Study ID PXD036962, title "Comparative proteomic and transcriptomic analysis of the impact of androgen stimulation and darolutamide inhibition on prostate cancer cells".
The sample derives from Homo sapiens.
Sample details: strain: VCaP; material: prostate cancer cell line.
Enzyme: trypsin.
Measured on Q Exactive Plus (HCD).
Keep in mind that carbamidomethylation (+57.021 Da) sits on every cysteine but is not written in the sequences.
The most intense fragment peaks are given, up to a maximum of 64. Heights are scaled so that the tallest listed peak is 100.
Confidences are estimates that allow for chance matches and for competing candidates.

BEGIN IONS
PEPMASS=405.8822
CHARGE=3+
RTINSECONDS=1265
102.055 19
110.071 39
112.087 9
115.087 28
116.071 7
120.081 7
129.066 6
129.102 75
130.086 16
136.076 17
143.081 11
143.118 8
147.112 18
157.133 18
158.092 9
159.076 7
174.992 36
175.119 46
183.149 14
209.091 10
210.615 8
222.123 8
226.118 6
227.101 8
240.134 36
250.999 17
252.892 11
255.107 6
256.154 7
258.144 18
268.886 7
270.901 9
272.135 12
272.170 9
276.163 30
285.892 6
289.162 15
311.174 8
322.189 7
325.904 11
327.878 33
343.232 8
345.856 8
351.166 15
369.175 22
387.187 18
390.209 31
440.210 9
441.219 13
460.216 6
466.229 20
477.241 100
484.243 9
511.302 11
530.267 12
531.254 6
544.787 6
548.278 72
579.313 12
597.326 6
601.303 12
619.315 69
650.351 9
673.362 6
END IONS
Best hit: EKEPIAASTNR
Est. probability: 0.99
Elemental formula: C50H86N16O19 | Calculated mass: 1214.6255 Da | Precursor error: -0.6 ppm | Intensity explained: 55% | Bond coverage: 9 of 10 | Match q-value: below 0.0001 | Measured neutral mass: 1214.625 Da | Residues whose order the peaks leave open: E1-K2
Ions assigned: 102.055 is a1 | 112.087 is imm R-NH3 | 115.087 is internal-AA-CO | 143.081 is internal-AA | 158.092 is y1-NH3 | 159.076 is internal-AS | 175.119 is y1 | 209.091 is internal-EP-H2O | 227.101 is internal-EP | 240.134 is b2-H2O | 258.144 is b2 | 272.135 is y2-NH3 | 289.162 is y2 | 369.175 is b3-H2O | 387.187 is b3 | 390.209 is y3 | 460.216 is y4-NH3 | 466.229 is b4-H2O | 477.241 is y4 | 484.243 is b4 | 530.267 is y5-H2O | 531.254 is y5-NH3 | 548.278 is y5 | 579.313 is b5-H2O | 597.326 is b5 | 601.303 is y6-H2O | 619.315 is y6 | 650.351 is b6-H2O